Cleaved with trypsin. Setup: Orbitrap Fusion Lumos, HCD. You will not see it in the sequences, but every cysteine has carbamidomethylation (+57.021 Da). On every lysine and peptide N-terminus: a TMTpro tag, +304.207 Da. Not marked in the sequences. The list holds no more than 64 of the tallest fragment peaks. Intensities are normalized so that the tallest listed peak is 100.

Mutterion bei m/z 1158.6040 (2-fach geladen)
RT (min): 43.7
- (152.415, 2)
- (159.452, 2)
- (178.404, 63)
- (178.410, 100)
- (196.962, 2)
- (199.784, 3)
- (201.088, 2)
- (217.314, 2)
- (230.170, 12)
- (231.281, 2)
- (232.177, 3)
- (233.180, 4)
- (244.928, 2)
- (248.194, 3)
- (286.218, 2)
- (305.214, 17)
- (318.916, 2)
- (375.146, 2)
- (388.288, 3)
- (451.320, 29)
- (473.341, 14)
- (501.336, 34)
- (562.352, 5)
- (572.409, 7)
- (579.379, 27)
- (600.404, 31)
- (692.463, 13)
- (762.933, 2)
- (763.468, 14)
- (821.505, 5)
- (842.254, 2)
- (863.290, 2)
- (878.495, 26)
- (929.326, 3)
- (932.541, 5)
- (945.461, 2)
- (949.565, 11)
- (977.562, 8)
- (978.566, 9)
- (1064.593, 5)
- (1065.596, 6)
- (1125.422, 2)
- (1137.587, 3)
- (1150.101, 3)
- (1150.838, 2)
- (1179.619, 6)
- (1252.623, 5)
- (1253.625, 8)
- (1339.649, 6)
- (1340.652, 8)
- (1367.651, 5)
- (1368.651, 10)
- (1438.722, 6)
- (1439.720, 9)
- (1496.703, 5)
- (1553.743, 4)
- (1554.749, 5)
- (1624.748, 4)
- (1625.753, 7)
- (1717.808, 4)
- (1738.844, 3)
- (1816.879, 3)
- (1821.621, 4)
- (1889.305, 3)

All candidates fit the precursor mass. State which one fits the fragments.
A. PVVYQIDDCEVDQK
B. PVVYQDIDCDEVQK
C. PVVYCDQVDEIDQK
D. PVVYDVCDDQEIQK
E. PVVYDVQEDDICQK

D. Matched b and y ions by option: 6 for A, 6 for B, 6 for C, 19 for D and 10 for E.

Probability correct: 99%
Peak annotations: 305.21 [tag ion] | 451.32 [y1] | 473.34 [a2] | 501.34 [b2] | 562.35 [y2-NH3] | 572.41 [a3] | 579.38 [y2] | 600.40 [b3] | 692.46 [y3] | 763.47 [b4] | 821.51 [y4] | 878.50 [b5] | 932.54 [y5-NH3] | 949.57 [y5] | 977.56 [b6] | 978.57 [b6 isotope] | 1064.59 [y6] | 1065.60 [y6 isotope] | 1137.59 [b7] | 1150.10 [prec-NH3^2+] | 1179.62 [y7] | 1252.62 [b8] | 1339.65 [y8] | 1340.65 [y8 isotope] | 1367.65 [b9] | 1438.72 [y9] | 1439.72 [y9 isotope] | 1553.74 [y10] | 1554.75 [y10 isotope] | 1624.75 [b11] | 1625.75 [b11 isotope]